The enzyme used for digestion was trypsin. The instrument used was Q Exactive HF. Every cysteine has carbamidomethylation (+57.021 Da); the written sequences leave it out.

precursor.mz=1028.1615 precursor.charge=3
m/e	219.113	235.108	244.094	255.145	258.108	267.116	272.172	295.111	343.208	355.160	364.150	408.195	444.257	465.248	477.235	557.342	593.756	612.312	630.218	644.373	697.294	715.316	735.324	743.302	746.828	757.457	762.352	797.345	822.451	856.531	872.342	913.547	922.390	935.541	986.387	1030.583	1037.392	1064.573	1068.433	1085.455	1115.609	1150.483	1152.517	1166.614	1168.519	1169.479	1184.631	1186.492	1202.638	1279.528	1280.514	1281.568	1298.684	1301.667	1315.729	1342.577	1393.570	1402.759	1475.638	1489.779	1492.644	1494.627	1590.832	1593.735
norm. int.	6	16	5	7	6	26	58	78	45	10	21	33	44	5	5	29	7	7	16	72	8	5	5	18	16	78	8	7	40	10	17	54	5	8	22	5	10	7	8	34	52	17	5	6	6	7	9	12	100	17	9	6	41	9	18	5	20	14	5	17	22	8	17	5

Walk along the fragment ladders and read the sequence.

Taking the precursor at m/z 1028.1615 with its charge of 3+, we get a neutral mass of 3081.463 Da.

y ladder, starting at 19.018 for water plus a proton, read from the C-terminus:
y2 272.172: +253.154 = a gap that fits P + R (order open)
y3 343.208: +71.036 = A
y4 444.257: +101.049 = T
y5 557.342: +113.085 = L/I
y6 644.373: +87.031 = S
y7 757.457: +113.084 = L/I
y8 856.531: +99.074 = V
y9 913.547: +57.016 = G
y11 1115.609: +202.062 = a gap that fits A + M, or D + S (order open)
y12 1202.638: +87.029 = S
y13 1315.729: +113.091 = L/I
y14 1402.759: +87.030 = S
y15 1489.779: +87.020 = S
y16 1590.832: +101.053 = T
Delta (MH+ - last y): 1491.64 = an open gap

b ions: N-terminus first, starting mass one proton (1.007):
b2 295.111: +294.104 = a gap that fits F + M(+15.99), or M + Y (order open)
b3 408.195: +113.084 = L/I
b ion 762.352: +354.157 = an open gap
b ion 922.390: +160.038 = C(+57.02)
b ion 1150.483: +228.093 = a gap that fits D + L/I, or E + V, or M + P, or N + N (order open)
b ion 1279.528: +129.045 = E
b ion 1393.570: +114.042 = N
b ion 1492.644: +99.074 = V

Combined: (294.104 Da)L(354.157 Da)C(228.093 Da)ENVTSSLS(202.062 Da)GVLSLTA(253.154 Da). These steps give only the mass of each gap. I and L are not distinguished.

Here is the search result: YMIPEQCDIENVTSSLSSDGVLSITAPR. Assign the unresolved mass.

294.104: YM, 294.104 by calculation
354.157: PEQ, 354.154 by calculation
228.093: DI, 228.111 by calculation
202.062: SD, 202.059 by calculation
253.154: PR, 253.154 by calculation
Total: 3081.463 Da calculated, 3081.463 Da from the precursor.

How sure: 99%
Peak identities:
ion	m/z
int EN	244.094
y2-NH3	255.145
int EQ	258.108
a2	267.116
y2	272.172
b2	295.111
y3	343.208
int PEQ	355.160
b3	408.195
y4	444.257
y5	557.342
int PEQCD	630.218
y6	644.373
int PEQCDI	743.302
y7	757.457
b6	762.352
y8	856.531
y9	913.547
b7	922.390
y11	1115.609
b9	1150.483
y12-H2O	1184.631
y12	1202.638
b10	1279.528
y13-NH3	1298.684
y13	1315.729
b11	1393.570
y14	1402.759
b12-NH3	1475.638
y15	1489.779
b12	1492.644
y16	1590.832